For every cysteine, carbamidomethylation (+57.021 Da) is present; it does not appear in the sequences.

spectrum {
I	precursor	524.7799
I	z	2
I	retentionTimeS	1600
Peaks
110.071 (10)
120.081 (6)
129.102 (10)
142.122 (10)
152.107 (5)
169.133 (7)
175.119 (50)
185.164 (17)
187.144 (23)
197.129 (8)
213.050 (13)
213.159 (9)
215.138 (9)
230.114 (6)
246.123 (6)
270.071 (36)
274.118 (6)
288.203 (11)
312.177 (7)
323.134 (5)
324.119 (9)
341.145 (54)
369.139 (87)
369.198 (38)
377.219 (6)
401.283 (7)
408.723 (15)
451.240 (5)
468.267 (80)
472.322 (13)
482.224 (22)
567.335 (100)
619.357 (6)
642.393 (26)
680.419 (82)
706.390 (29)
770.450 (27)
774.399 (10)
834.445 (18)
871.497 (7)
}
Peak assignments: imm H 110.071, y1 175.119, internal VI-CO 185.164, b2 213.050, internal VI 213.159, b3 270.071, y2 312.177, a4 341.145, b4 369.139, y3 369.198, y4-NH3 451.240, y4 468.267, b5 482.224, y5 567.335, y6 680.419
Peptide: DN[-17.0265]GVIVVGHR
How sure: likely
Observed mass: 1047.545 Da

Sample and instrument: The peptides come from proteins digested with trypsin. Fragmentation: HCD; instrument: Q Exactive.